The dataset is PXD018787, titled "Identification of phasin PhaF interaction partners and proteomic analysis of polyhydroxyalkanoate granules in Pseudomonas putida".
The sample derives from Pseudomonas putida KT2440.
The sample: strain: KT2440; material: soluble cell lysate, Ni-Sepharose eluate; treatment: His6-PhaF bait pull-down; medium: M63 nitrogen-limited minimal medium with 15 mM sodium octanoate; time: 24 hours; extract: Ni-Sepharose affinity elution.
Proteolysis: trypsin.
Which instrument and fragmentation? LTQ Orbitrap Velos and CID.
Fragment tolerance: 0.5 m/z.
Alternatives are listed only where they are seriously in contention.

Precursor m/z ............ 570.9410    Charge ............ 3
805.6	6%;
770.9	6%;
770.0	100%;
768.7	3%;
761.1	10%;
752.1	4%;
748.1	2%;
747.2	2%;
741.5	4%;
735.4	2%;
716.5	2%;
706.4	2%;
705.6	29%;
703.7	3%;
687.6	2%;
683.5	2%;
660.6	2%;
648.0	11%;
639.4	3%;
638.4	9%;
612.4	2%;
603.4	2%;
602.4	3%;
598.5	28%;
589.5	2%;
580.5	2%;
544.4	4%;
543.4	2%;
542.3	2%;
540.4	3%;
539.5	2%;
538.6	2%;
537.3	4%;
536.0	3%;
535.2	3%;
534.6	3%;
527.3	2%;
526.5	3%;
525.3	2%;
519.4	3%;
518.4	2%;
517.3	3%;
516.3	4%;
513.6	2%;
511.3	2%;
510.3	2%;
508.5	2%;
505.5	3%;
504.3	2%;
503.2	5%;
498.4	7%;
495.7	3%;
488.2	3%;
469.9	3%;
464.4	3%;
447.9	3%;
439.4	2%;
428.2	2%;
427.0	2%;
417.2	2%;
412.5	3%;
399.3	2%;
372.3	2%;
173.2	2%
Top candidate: TAEDVAETAK[+57.0215]SSTTSR
Certainty: 0.60
Could also be: TAEDVAE[+57.0215]TAKSSTTSR (0.15); other (0.25)
Annotation, assuming the first: y4+ = 464.4, y6+ = 638.4, y8++ = 447.9, y11++ = 598.5, y12++ = 648.0, y13++ = 705.6, y14++ = 770.0, b2+ = 173.2, b5+ = 516.3, y14-H2O++ = 761.1, y6+ isotope = 639.4